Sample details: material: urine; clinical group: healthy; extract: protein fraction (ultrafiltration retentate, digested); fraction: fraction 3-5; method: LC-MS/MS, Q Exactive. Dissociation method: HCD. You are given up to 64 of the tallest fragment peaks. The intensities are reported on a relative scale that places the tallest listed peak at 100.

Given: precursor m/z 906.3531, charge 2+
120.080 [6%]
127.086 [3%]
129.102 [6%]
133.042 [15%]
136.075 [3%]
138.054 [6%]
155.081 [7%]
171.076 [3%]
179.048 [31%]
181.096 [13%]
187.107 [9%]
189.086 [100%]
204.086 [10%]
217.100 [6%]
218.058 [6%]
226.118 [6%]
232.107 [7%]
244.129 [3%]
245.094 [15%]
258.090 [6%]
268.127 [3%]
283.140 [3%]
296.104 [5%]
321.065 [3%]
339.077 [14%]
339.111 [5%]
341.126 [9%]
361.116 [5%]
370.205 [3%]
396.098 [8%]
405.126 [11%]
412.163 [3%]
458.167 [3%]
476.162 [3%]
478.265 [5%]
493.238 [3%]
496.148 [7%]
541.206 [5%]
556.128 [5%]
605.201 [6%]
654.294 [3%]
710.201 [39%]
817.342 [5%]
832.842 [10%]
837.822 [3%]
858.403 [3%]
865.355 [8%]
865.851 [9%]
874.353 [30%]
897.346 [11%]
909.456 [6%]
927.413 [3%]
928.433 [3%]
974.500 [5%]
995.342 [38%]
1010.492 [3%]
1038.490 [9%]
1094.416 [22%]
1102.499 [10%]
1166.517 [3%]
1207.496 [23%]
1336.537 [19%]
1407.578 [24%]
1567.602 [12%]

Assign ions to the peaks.
179.048 y1 +C[+57.0215] | 339.077 y2 +C[+57.0215] | 396.098 y3 +G | 556.128 y4 +C[+57.0215] | 710.201 y6 +PG | 995.342 y8 +RE | 1094.416 y9 +V | 1207.496 y10 +L | 1336.537 y11 +E | 1407.578 y12 +A | 1567.602 y13 +C[+57.0215] | 245.094 b2 +M[+15.9949]P | 405.126 b3 +C[+57.0215] | 476.162 b4 +A | 605.201 b5 +E | 1102.499 b9 | 321.065 y2-H2O | 181.096 b2-CH4SO | 341.126 b3-CH4SO | 412.163 b4-CH4SO | 541.206 b5-CH4SO | 909.456 b8-CH4SO | 217.100 a2 | 874.353 parent-CH4SO^2 | 897.346 parent-H2O^2 | 127.086 int PG-CO | 155.081 int PG | 218.058 int GC[+57.0215] | 258.090 int PC[+57.0215] | 361.116 int C[+57.0215]AE | 458.167 int PC[+57.0215]AE | 133.042 imm(C(cam))

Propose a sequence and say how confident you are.
M[+15.9949]PC[+57.0215]AELVREPGC[+57.0215]GC[+57.0215]C[+57.0215]
How sure: 0.99
Runners-up: -

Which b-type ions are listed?
b2, b3, b4, b5 and b9.

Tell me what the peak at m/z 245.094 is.
What appears at m/z 245.094 is b2, namely the first 2 residues (MP), charge 1+.

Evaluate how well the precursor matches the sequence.
Computed m/z 906.3537, giving -0.7 ppm error.